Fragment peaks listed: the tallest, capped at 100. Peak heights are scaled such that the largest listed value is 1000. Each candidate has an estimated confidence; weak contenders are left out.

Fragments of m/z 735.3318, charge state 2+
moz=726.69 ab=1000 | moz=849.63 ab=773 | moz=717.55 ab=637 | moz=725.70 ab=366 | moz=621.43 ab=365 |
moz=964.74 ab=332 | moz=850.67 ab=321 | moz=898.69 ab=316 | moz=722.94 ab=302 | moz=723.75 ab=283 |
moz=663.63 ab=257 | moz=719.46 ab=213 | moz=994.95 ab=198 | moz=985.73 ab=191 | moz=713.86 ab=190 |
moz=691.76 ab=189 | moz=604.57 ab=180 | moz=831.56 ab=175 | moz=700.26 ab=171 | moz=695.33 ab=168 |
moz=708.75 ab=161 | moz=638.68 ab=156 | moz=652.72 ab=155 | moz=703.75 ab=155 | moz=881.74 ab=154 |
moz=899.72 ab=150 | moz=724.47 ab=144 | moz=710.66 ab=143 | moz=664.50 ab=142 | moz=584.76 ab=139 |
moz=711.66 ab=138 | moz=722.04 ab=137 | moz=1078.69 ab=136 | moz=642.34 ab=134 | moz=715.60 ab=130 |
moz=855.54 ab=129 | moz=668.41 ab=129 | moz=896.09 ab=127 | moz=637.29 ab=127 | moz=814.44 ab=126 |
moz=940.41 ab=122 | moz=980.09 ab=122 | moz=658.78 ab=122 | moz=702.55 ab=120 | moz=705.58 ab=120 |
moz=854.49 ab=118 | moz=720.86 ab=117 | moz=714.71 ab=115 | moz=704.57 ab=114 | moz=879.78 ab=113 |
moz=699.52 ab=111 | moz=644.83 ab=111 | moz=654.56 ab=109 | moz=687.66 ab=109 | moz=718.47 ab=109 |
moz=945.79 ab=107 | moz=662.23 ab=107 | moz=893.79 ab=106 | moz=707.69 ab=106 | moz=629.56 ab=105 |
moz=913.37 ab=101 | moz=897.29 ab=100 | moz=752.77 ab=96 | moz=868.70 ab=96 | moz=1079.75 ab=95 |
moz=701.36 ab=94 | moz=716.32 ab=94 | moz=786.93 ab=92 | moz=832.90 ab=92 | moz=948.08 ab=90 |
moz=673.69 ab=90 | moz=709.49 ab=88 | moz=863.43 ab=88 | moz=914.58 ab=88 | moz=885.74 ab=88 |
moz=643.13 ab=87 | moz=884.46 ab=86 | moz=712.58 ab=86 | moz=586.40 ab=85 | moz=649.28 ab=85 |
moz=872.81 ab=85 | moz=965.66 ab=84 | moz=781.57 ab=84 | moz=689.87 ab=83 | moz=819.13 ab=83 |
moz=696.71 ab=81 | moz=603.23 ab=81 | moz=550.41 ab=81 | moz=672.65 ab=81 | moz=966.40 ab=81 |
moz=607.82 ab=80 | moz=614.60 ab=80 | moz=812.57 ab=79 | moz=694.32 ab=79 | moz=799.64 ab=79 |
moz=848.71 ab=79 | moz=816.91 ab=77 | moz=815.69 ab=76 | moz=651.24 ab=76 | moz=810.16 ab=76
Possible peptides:
  FDENDPDSYVLR (confidence 99%)
Modified residues: none; Chemical formula: C64H92N16O24; Calculated mass: 1468.6470 Da; Explained intensity: 21%; Bonds covered: 4 of 11; Residues whose order the peaks leave open: F1-E3, P6-S8, Y9-R12
Labelled peaks: y4 at 550.41; y7 at 849.63; y8 at 964.74; y9 at 1078.69; b5 at 621.43; precursor-H2O++ at 726.69; y7 isotope at 850.67; y8 isotope at 965.66; y9 isotope at 1079.75

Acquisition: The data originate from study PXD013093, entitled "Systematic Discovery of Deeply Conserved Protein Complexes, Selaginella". Species of origin: Selaginella moellendorffii. Experimental condition: run type: fraction series; material: green tissue; extract: native protein extract, size exclusion chromatography; fraction: SEC fraction 04. Protease used: trypsin. Spectrometer: Orbitrap Fusion Lumos. Fragments were measured at unit resolution, so match them within 0.5 m/z.